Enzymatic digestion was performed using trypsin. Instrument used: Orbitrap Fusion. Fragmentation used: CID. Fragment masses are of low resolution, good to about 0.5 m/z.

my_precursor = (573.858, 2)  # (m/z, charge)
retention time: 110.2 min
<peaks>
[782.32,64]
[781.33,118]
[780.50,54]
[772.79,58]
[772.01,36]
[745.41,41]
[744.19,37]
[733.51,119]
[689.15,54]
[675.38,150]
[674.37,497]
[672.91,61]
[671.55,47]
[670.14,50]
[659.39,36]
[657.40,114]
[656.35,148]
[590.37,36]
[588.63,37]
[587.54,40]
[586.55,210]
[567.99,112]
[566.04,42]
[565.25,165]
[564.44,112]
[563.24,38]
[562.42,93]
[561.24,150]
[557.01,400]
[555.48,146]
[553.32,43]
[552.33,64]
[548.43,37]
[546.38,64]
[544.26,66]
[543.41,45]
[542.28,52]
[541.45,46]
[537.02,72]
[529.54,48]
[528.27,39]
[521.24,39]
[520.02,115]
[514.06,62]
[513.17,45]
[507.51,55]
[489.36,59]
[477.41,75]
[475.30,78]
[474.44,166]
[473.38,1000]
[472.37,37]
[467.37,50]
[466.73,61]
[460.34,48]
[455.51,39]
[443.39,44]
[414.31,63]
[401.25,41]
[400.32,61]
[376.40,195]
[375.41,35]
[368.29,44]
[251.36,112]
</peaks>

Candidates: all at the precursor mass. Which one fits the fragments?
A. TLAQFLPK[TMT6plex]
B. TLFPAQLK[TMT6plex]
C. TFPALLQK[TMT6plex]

Candidate A, TLAQFLPK[TMT6plex]. Totals of matched b and y ions: 8 for A, 3 for B and 2 for C.

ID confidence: confident, 99%
Interpreted peaks: 376.40 [y1]; 473.38 [y2]; 586.55 [y3]; 733.51 [y4]; 414.31 [b4]; 561.24 [b5]; 674.37 [b6]; 544.26 [b5-NH3]; 656.35 [b6-H2O]; 474.44 [y2 M+1]; 587.54 [y3 M+1]; 675.38 [b6 M+1]